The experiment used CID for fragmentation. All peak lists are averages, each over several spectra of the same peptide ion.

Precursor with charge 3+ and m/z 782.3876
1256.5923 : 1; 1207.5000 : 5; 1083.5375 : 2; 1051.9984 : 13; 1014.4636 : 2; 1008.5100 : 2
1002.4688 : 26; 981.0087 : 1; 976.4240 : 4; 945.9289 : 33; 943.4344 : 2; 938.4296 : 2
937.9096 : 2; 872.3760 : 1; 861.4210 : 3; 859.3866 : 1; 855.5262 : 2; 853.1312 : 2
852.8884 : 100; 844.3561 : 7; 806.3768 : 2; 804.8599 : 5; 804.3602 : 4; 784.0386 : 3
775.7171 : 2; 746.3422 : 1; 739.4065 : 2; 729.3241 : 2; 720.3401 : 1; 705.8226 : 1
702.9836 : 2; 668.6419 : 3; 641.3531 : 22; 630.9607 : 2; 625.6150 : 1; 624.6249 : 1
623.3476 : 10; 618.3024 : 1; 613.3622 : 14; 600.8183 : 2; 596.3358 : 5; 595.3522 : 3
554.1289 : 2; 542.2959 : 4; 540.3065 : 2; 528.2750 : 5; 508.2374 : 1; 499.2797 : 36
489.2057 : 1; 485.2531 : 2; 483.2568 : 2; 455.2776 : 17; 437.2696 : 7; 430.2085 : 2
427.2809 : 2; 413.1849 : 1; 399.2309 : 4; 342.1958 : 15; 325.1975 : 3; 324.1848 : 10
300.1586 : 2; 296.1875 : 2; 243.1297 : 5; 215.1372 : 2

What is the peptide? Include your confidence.
ELVLWPPVHEMAVDDDPPTGK [99%]

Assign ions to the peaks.
a(2) 215.14 | b(2) 243.13 | b(3)-H2O 324.18 | b(3) 342.20 | internal-VLW 399.23 | a(4) 427.28 | b(4)-H2O 437.27 | b(4) 455.28 | y(5) 499.28 | b(10)²⁺ 600.82 | a(5) 613.36 | b(5)-H2O 623.35 | b(5) 641.35 | y(18)³⁺ 668.64 | y(7) 729.32 | y(15)²⁺ 804.36 | y(15)²⁺ iso1 804.86 | y(8) 844.36 | y(16)²⁺ 852.89 | y(9) 943.43 | y(17)²⁺ 945.93 | y(18)²⁺ 1002.47 | y(10) 1014.46 | y(19)²⁺ 1052.00